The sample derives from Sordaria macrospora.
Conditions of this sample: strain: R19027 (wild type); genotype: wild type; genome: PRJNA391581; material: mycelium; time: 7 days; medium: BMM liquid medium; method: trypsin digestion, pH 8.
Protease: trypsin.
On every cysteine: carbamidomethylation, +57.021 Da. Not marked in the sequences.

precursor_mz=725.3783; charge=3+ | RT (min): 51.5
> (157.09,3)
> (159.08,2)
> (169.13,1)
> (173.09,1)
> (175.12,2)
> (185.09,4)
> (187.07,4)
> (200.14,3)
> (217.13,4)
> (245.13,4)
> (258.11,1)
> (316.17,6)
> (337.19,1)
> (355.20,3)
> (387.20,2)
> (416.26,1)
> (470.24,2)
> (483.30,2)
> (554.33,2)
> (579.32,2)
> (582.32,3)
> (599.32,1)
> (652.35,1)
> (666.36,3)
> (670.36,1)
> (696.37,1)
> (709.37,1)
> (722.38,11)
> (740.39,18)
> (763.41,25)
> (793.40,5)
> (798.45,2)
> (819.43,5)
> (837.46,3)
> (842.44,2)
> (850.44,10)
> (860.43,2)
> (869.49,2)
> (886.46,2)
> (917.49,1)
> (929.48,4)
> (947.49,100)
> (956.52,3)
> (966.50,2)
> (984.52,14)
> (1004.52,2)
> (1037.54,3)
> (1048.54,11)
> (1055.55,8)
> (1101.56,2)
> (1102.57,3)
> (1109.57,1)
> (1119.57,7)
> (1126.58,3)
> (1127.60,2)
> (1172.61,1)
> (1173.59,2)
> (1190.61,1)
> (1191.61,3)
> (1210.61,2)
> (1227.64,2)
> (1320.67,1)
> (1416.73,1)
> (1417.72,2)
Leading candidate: DAAKPVGTPFAATPSPSYAVAR (0.99)
Modified residues: none
Monoisotopic mass: 2173.1168 Da
Precursor mass error: -1.7 ppm
Bond coverage: 14 of 21
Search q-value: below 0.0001
Neutral mass: 2173.113 Da
Residues whose order the peaks leave open: D1-A2, K4-V6, G7-T8, P9-F10, A19-A21
Peak identities:
159.08 → a2
173.09 → int(AT)
175.12 → y1
185.09 → b4-17^2
187.07 → b2
200.14 → int(AK)
217.13 → int(PF-28)
245.13 → int(PF)
258.11 → b3
316.17 → int(PFA)
355.20 → int(PVGT)
387.20 → int(PFAA)
416.26 → y4
554.33 → a6
579.32 → y5
582.32 → b6
599.32 → int(PVGTPF)
666.36 → y6
722.38 → b8-18
740.39 → b8
763.41 → y7
819.43 → b9-18
850.44 → y8
886.46 → y18-17^2
929.48 → y9-18
947.49 → y9
956.52 → a10
966.50 → b10-18
984.52 → b10
1037.54 → b11-18
1048.54 → y10
1055.55 → b11
1101.56 → y11-18
1102.57 → y11-18 iso1
1109.57 → b12-17
1119.57 → y11
1126.58 → b12
1172.61 → y12-18
1173.59 → y12-17
1190.61 → y12
1210.61 → b13-17
1227.64 → b13
1320.67 → y13-17
1416.73 → y14-18
1417.72 → y14-17